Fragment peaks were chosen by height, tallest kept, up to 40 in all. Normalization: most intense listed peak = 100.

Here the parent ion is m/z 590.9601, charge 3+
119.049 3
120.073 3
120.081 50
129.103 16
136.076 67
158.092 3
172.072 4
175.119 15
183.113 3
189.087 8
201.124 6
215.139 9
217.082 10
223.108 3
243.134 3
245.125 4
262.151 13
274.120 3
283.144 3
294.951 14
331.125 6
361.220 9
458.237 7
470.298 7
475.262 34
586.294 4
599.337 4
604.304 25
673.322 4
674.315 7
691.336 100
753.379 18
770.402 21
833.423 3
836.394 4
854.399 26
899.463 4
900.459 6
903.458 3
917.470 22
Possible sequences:
#1 KLEVEGNFYSENVSR (confidence 99%)
Modifications: none; Elemental formula: C77H119N21O27; Monoisotopic mass: 1769.8584 Da; Intensity explained: 89%; Stretches of unproven order: K1-V4, G6-N7
Peak assignments:
imm F: 120.081
imm Y: 136.076
y1-NH3: 158.092
int GN: 172.072
y1: 175.119
int SE-CO: 189.087
int LE-CO: 215.139
int SE: 217.082
int LE: 243.134
y2-NH3: 245.125
y2: 262.151
int SEN: 331.125
y3: 361.220
y4-NH3: 458.237
b4: 470.298
y4: 475.262
y5-H2O: 586.294
b5: 599.337
y5: 604.304
y6-H2O: 673.322
y6-NH3: 674.315
y6: 691.336
b7-NH3: 753.379
b7: 770.402
y7-H2O: 836.394
y7: 854.399
b8-H2O: 899.463
b8-NH3: 900.459
b8: 917.470

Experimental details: Source organism: Homo sapiens. Fragmentation | HCD.